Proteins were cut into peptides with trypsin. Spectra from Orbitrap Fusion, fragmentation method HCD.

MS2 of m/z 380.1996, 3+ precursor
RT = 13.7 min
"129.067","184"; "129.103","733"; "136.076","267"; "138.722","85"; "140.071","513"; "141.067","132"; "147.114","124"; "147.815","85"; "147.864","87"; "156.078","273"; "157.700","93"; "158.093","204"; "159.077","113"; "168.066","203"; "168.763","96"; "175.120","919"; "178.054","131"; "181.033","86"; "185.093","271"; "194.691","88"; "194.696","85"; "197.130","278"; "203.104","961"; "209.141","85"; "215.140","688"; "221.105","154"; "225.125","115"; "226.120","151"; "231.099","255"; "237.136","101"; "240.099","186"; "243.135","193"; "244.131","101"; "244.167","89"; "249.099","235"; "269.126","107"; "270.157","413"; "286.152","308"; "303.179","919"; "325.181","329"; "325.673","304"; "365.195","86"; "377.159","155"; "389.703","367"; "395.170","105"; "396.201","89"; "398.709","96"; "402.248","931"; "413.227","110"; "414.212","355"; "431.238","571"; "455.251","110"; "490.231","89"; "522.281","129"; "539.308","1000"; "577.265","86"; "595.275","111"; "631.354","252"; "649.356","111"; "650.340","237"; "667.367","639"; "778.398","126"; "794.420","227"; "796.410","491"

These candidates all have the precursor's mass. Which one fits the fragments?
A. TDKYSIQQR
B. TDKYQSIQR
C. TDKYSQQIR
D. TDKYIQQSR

A.

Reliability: confident
Fragment assignments:
mz,ion
175.120,y1
303.179,y2
431.238,y3
414.212,y3-NH3
286.152,y2-NH3
136.076,imm Y
631.354,y5
794.420,y6
158.093,y1-NH3
595.275,b5
413.227,y3-H2O
490.231,b4-H2O
577.265,b5-H2O
Another precursor seems to contribute: TELEQHVQR (3+, m/z 380.53): b2 231.099, y3 402.248, y4 539.308, y5 667.367, y6 796.410